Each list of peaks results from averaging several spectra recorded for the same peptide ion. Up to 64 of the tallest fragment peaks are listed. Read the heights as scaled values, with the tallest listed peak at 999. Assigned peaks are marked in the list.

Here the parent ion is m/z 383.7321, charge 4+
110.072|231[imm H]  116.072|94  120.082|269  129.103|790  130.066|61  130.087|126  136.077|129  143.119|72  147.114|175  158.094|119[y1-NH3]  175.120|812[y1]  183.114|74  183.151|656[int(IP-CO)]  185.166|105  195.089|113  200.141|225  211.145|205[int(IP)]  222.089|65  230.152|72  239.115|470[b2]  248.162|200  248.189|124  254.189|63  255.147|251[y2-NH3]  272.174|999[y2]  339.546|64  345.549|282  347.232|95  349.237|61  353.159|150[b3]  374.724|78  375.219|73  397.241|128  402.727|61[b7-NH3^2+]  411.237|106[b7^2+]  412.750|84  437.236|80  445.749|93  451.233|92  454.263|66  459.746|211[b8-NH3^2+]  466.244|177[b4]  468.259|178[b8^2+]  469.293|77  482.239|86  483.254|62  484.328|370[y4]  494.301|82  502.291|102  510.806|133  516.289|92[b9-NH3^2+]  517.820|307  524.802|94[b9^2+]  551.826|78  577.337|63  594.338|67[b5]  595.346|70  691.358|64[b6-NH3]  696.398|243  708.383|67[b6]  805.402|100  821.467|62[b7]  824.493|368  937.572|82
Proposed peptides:
  THNLKNINLVIPR (secure, 99%)
Modifications: none; Molecular formula: C68H118N22O18; Calculated monoisotopic mass: 1530.8994 Da; Protein's organism: Escherichia coli

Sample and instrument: Source organism: Escherichia coli. How were the ions fragmented? By HCD.